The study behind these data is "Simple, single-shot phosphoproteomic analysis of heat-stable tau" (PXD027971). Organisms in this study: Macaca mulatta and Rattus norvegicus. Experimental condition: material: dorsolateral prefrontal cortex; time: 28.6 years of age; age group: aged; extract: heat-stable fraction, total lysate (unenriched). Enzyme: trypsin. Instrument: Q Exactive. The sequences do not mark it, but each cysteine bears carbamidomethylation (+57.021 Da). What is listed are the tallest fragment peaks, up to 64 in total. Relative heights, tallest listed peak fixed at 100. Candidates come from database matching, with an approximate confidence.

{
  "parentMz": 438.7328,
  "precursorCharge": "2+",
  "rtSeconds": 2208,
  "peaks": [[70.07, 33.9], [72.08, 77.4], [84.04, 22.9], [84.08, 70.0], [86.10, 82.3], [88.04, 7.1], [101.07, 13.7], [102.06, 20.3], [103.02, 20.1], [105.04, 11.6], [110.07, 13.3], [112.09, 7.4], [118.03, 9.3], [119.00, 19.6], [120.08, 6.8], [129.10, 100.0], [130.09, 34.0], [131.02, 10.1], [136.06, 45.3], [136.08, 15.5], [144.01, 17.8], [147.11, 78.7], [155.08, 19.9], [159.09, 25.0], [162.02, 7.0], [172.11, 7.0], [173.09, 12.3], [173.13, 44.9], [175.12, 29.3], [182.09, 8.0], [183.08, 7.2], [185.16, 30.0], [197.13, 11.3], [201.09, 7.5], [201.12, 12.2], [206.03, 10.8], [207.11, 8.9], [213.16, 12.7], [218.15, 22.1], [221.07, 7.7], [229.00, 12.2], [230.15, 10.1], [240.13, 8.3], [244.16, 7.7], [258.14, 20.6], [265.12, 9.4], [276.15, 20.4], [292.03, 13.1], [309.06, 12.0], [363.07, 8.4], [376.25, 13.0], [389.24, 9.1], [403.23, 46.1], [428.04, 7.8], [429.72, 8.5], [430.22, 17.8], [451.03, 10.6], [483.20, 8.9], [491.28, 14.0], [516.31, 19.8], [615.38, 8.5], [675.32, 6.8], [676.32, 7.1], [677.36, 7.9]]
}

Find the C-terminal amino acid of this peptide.
K (lysine).

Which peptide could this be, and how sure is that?
QAWDTKK
Assignment confidence: very likely

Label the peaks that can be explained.
ion	m/z
Q-NH3 immonium	84.04
K-NH3 immonium	84.08
D immonium	88.04
a1	101.07
y1-H2O	129.10
y1-NH3	130.09
y1	147.11
W immonium	159.09
a2	172.11
b2-H2O	182.09
b2-NH3	183.08
y3	376.25
precursor-H2O^2	429.72
precursor-NH3^2	430.22
b4-H2O	483.20
y4	491.28
y5	677.36

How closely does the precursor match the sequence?
The error is +1.1 ppm relative to the theoretical m/z of 438.7323.

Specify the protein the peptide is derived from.
CREB regulated transcription coactivator 1 (CRTC1, F7H6Y1, Macaca mulatta), residues 218 to 224; number of other genes with the same peptide: 2.

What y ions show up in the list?
y1, y3, y4 and y5.

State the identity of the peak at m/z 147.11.
That peak, m/z 147.11, is y1: the last residue (K), charge 1+.